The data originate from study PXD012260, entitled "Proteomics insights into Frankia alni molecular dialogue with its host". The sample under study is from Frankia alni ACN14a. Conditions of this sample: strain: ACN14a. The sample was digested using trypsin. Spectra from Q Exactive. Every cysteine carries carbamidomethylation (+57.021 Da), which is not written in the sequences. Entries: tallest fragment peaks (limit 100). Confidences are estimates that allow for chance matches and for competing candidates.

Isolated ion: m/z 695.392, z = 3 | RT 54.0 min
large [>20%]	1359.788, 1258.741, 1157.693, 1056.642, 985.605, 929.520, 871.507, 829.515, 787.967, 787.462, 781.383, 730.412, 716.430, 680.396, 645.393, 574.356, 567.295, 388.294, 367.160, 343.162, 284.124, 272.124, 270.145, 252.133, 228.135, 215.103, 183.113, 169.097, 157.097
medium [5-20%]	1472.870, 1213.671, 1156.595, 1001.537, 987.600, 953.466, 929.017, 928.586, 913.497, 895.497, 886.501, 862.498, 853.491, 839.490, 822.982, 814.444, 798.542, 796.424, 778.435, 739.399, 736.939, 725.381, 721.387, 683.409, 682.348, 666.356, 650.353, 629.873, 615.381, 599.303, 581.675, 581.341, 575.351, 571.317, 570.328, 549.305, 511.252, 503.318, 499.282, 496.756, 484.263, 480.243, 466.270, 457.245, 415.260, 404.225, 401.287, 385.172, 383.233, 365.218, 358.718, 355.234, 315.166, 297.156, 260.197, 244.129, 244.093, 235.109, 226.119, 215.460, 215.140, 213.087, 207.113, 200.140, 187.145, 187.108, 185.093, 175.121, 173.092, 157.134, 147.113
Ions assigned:
| m/z | ion |
|---|---|
| 716.430 | y7 |
| 829.515 | y8 |
| 985.605 | y10 |
| 871.507 | y18++ |
| 343.162 | b4 |
| 228.135 | b3 |
| 645.393 | y6 |
| 1359.788 | y14 |
| 270.145 | internal PAT |
| 1056.642 | y11 |
| 272.124 | internal GVD |
| 1258.741 | y13 |
| 1157.693 | y12 |
| 169.097 | internal PA |
| 215.103 | internal VD |
| 574.356 | y5 |
| 680.396 | y14++ |
| 388.294 | y3 |
| 787.967 | y16++ M+1 |
| 157.097 | internal GV |
| 787.462 | y16++ |
| 284.124 | internal DPA |
| 252.133 | internal PAT-H2O |
| 929.520 | y19++ M+1 |
| 928.586 | y9 |
| 503.318 | y4 |
| 385.172 | internal DPAT |
| 185.093 | internal DP-CO |
| 260.197 | y2 |
| 862.498 | y18-H2O++ |
| 1472.870 | y15 |
| 822.982 | y17++ |
| 1156.595 | b13 |
| 929.017 | y19++ |
| 147.113 | y1 |
| 215.140 | internal TL |
| 200.140 | a3 |
| 736.939 | y15++ |
| 244.129 | internal DK |
| 725.381 | b8 |
| 415.260 | y8++ |
| 213.087 | internal DP |
| 629.873 | y13++ |
| 315.166 | a4 |
| 173.092 | internal AT |
| 355.234 | internal VLAA |
| 187.145 | internal TL-CO |
| 187.108 | internal VD-CO |
| 358.718 | y7++ |
| 511.252 | b6 |
ID: AGVDPATLTTTAGVLAAADKIK
Confidence: 99%
Mods: none
Formula: C91H158N24O31
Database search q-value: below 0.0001
Probable co-eluting peptide: LDPAHTPPLAADGVDVDLLR [z=3] - y1 175.121, y3 401.287, y5 615.381, y6 730.412, y8 886.501